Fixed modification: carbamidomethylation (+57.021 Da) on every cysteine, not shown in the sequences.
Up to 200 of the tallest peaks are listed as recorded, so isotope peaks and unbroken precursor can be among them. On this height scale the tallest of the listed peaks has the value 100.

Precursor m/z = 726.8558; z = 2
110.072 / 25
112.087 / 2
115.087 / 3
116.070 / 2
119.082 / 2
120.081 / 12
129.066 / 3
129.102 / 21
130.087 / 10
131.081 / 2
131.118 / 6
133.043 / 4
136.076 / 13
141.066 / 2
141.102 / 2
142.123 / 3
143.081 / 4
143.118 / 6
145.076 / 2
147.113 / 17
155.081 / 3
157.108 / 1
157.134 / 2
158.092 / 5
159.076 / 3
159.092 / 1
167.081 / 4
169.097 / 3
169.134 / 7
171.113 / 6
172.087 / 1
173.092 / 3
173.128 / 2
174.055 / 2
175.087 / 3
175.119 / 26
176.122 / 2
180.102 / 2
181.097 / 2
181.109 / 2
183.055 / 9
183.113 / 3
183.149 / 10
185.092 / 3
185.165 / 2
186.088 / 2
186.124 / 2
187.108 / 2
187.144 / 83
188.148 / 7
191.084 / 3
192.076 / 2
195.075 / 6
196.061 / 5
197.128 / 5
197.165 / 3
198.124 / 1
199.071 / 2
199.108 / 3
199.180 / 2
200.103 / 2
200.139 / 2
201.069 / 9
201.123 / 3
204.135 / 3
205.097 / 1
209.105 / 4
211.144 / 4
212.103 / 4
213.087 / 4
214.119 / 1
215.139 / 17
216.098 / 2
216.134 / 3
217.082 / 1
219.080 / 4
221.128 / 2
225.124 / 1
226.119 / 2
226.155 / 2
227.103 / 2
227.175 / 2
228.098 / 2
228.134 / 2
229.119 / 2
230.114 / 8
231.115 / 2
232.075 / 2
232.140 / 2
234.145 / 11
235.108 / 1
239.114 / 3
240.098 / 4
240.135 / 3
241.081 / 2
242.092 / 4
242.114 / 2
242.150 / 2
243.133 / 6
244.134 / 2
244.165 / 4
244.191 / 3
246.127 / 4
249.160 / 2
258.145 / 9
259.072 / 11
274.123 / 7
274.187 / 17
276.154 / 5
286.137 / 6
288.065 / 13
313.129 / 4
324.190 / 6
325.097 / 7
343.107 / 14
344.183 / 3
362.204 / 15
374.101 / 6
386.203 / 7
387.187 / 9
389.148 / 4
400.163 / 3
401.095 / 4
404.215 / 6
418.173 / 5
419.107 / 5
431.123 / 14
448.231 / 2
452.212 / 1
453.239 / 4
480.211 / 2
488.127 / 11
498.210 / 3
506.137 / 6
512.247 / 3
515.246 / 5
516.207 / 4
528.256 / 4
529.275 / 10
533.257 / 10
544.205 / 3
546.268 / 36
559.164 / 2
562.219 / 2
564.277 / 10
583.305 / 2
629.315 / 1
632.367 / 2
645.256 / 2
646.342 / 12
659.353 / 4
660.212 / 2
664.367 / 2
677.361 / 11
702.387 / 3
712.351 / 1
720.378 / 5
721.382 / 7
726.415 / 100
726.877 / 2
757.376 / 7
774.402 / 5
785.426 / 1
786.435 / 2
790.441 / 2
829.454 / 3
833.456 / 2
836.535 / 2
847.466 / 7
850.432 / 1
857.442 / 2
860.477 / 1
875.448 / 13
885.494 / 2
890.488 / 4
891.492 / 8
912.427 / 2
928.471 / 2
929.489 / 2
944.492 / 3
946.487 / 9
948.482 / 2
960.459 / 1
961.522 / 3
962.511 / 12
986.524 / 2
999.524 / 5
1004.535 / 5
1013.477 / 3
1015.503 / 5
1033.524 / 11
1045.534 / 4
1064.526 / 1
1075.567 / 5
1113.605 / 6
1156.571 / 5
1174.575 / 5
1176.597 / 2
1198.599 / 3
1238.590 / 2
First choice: TIEM[Oxidation]DGLLW[Oxidation]GASK (90%)
Modifications: oxidation on M4 and oxidation on W9; Molecular formula: C63H101N15O22S; Calculated monoisotopic mass: 1451.6966 Da; Intensity explained: 25%; Bond coverage: 9 of 12; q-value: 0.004; Protein: Elongation factor 1-beta' (LOC118271654, A0A2H1WH12); Taxon: Spodoptera frugiperda
Peak identities: 147.113 (y1); 234.145 (y2); 362.204 (y4); 564.277 (y5); 677.361 (y6); 790.441 (y7); 847.466 (y8); 215.139 (b2); 344.183 (b3); 129.102 (y1-H2O); 130.087 (y1-NH3); 216.134 (y2-H2O); 546.268 (y5-H2O); 659.353 (y6-H2O); 829.454 (y8-H2O); 944.492 (y9-H2O); 1045.534 (y10-CH4SO); 1174.575 (y11-CH4SO); 197.128 (b2-H2O); 645.256 (b6-H2O); 712.351 (b7-CH4SO); 187.144 (a2); 216.098 (GAS internal); 418.173 (W[Oxidation]GAS internal); 159.092 (immonium W); 188.148 (a2 isotope)

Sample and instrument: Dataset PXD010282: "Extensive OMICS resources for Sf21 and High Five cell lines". Species in the dataset: Spodoptera frugiperda and Trichoplusia ni. Cell pellets lysed by sonication in RapiGest, reduced/alkylated, TCA precipitated, LysC/trypsin digested, HLB desalted, offline high-pH RP fractionation into 10 pooled fractions; nanoLC-MS/MS DDA HCD on Orbitrap Fusion Lumos. Sample conditions: strain: Sf21; material: cells; extract: tryptic peptides, high pH reversed-phase prefractionated; method: MaxQuant Andromeda peak list, HCD FTMS. Digestion: trypsin. Fragment peaks have been charge-reduced to 1+ wherever their charge could be determined.